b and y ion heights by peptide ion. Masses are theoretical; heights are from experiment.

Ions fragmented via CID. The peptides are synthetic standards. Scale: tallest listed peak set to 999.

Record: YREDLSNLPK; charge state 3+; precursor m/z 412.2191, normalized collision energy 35
147.1128	74	y1
179.1284	15	y3²⁺
225.1108	14	b3²⁺
236.1499	59	y4²⁺
244.1656	280	y2
279.6659	258	y5²⁺
282.6243	169	b4²⁺
320.1717	70	b2
336.2080	114	y6²⁺
339.1663	752	b5²⁺
357.2496	246	y3
382.6823	522	b6²⁺
439.7038	80	b7²⁺
449.2143	77	b3
458.2427	34	y8²⁺
471.2926	683	y4
496.2458	247	b8²⁺
536.2933	127	y9²⁺
544.7722	126	b9²⁺
558.3246	999	y5
564.2413	380	b4
671.4086	44	y6
677.3253	227	b5
764.3574	51	b6
786.4356	3	y7
878.4003	33	b7
991.4843	7	b8

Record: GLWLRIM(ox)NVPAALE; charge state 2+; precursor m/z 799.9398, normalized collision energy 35
261.1445	23	y2
332.1816	19	y3
357.1921	6	b3
403.2187	3	y4
470.2762	7	b4
500.2715	599	y5
550.3077	28	b9²⁺
565.3054	1	y10²⁺
598.8340	59	b10²⁺
599.3399	59	y6
626.3773	34	b5
634.3526	59	b11²⁺
669.8712	623	b12²⁺
713.3828	36	y7
714.8870	26	y12²⁺
726.4132	882	b13²⁺
739.4614	33	b6
771.4291	8	y13²⁺
860.4182	21	y8
886.4968	55	b7
973.5023	27	y9
1000.5397	54	b8
1099.6082	999	b9
1129.6034	22	y10
1196.6609	4	b10
1242.6875	9	y11
1267.6980	70	b11
1338.7351	90	b12
1451.8191	1	b13

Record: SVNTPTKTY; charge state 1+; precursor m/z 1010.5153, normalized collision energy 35
283.1288	2	y2
301.1506	4	b3
402.1983	50	b4
411.2238	90	y3
499.2511	10	b5
512.2715	18	y4
600.2988	31	b6
609.3243	793	y5
710.3719	295	y6
728.3937	196	b7
824.4149	273	y7
829.4414	999	b8
923.4833	12	y8

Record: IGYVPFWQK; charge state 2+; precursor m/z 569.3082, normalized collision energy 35
171.1128	9	b2
275.1714	14	y2
334.1761	236	b3
353.1896	25	y5²⁺
402.7238	5	y6²⁺
433.2445	273	b4
461.2507	17	y3
484.2554	62	y7²⁺
512.7662	5	y8²⁺
530.2973	8	b5
608.3191	16	y4
677.3657	11	b6
705.3719	999	y5
804.4403	129	y6
863.4450	16	b7
967.5036	73	y7
991.5036	28	b8
1024.5250	65	y8

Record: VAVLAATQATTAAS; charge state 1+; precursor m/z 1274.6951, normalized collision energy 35
383.2653	2	b4
450.2195	1	y5
454.3024	4	b5
521.2566	1	y6
525.3395	10	b6
626.3872	11	b7
649.3151	5	y7
750.3629	22	y8
754.4457	48	b8
821.4000	16	y9
825.4828	125	b9
892.4371	37	y10
926.5306	93	b10
1005.5211	15	y11
1027.5782	99	b11
1098.6154	430	b12
1104.5895	2	y12
1169.6525	999	b13

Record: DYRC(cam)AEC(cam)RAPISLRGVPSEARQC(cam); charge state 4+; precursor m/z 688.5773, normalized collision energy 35
232.1077	1	y3²⁺
267.6263	2	y4²⁺
279.0975	8	b2
298.1183	5	b4²⁺
307.1071	20	y2
332.1476	4	y5²⁺
371.1518	6	b8³⁺
387.1927	4	y10³⁺
398.1581	9	b6²⁺
424.1900	98	y7²⁺
424.8874	48	y11³⁺
427.1817	8	b10³⁺
435.1987	40	b3
463.2082	23	y3
478.1735	54	b7²⁺
493.8871	11	b12³⁺
502.2349	12	y9²⁺
523.9437	62	y14³⁺
531.5818	7	b13³⁺
534.2453	482	y4
556.2240	208	b8²⁺
580.2855	36	y10²⁺
583.6155	398	b14³⁺
591.7426	71	b9²⁺
595.2293	57	b4
599.6564	115	y16³⁺
602.6226	61	b15³⁺
635.6454	159	b16³⁺
636.8275	36	y11²⁺
640.2690	66	b10²⁺
663.2879	71	y5
666.2664	411	b5
680.3435	310	y12²⁺
696.0142	36	y18³⁺
696.8110	68	b11²⁺
697.0070	68	b18³⁺
719.6932	111	y19³⁺
736.8856	122	y13²⁺
740.3270	999	b12²⁺
750.3199	111	y6
763.7003	181	b20³⁺
785.4119	821	y14²⁺
795.3090	844	b6
815.7340	179	b21³⁺
820.9305	625	y15²⁺
825.0705	12	y21³⁺
847.3727	434	y7
858.4202	38	b22³⁺
874.9196	27	b14²⁺
879.4249	23	y22³⁺
898.9810	14	y16²⁺
903.4304	12	b15²⁺
946.4411	37	y8
955.3397	27	b7
978.9963	7	y17²⁺
1001.4909	2	b17²⁺
1003.4626	149	y9
1043.5177	9	y18²⁺
1045.0070	4	b18²⁺
1109.5282	6	b19²⁺
1111.4408	4	b8
1159.5637	2	y10
1182.4779	3	b9
1223.0973	3	b21²⁺
1272.6477	1	y11
1279.5306	3	b10
1318.6338	2	y22²⁺
1479.6467	1	b12